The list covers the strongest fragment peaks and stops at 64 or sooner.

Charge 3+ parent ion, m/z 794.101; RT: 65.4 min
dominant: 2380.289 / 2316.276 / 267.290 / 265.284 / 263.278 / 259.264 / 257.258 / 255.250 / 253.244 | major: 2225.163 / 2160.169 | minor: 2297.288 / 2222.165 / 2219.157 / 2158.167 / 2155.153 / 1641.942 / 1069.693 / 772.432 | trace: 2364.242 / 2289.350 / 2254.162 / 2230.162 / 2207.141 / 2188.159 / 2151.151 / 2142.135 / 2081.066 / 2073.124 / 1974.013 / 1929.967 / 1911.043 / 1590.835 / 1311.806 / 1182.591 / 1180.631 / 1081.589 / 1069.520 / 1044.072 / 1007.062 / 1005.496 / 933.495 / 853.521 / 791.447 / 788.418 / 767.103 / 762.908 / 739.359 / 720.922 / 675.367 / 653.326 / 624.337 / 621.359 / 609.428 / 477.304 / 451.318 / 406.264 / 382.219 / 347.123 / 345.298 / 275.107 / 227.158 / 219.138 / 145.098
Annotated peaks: 406.264 = b1, 451.318 = y1, 477.304 = b2, 624.337 = b3, 675.367 = b4-CH4SO, 720.922 = y7^2, 739.359 = b4, 788.418 = precursor-NH3^3, 1069.693 = y4, 1311.806 = y6, 1641.942 = y9, 1911.043 = y12-CH4SO, 1929.967 = b12, 2380.289 = precursor
Suggested sequence: (tmtpro)-TAM(ox)DNSEIEGEK(tmtpro)K(tmtpro) (90%)
Mods: a TMTpro tag on the N-terminus, oxidation on M3, a TMTpro tag on K12 and a TMTpro tag on K13 | Theoretical neutral mass: 2379.2773 Da | Explained intensity: 13% | Bonds covered: 8 of 12 | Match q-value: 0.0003 | Residues the ladder does not order: N5-S6, I8-E9, G10-K12

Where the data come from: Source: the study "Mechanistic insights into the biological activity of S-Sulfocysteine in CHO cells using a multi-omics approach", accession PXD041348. The sample is from Cricetulus griseus. The sample: run type: fraction series; strain: CHO-K1 GS; material: cells; extract: tryptic peptides, high pH reversed-phase fraction; fraction: fraction 2. The digest was prepared with trypsin. Instrument used: timsTOF Pro.